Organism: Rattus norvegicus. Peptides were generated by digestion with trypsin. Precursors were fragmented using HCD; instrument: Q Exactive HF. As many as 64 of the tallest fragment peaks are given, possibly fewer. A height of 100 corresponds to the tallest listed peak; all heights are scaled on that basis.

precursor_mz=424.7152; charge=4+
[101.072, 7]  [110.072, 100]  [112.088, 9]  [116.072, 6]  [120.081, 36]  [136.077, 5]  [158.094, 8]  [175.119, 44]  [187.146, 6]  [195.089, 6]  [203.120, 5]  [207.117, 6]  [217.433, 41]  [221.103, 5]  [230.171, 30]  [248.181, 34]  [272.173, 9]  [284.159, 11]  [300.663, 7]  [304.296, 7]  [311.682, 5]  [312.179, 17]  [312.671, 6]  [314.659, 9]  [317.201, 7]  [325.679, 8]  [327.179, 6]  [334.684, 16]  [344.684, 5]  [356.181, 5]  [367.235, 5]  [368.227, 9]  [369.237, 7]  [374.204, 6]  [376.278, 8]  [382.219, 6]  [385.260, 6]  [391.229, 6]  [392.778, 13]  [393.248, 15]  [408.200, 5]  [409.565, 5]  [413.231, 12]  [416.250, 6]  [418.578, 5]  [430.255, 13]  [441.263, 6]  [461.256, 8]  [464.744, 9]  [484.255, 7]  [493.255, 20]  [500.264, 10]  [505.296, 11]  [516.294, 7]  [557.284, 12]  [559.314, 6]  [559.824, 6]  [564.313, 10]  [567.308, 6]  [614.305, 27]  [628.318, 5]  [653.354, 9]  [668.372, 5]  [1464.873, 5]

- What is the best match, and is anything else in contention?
  1. [TMT6plex]-AEHTLM[Oxidation]GPGGSTHR, 90%

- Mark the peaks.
  110.072: imm H; 112.088: imm R-NH3; 158.094: y1-NH3; 175.119: y1; 207.117: y3 2+; 230.171: intact tag; 284.159: b3 2+; 312.179: y2; 325.679: b4-H2O 2+; 334.684: b4 2+; 356.181: y7 2+; 382.219: b5-H2O 2+; 391.229: b5 2+; 413.231: y3; 430.255: b2; 464.744: b6 2+; 484.255: b7-H2O 2+; 493.255: b7 2+; 500.264: y4; 557.284: y5; 567.308: b3; 614.305: y6; 668.372: b4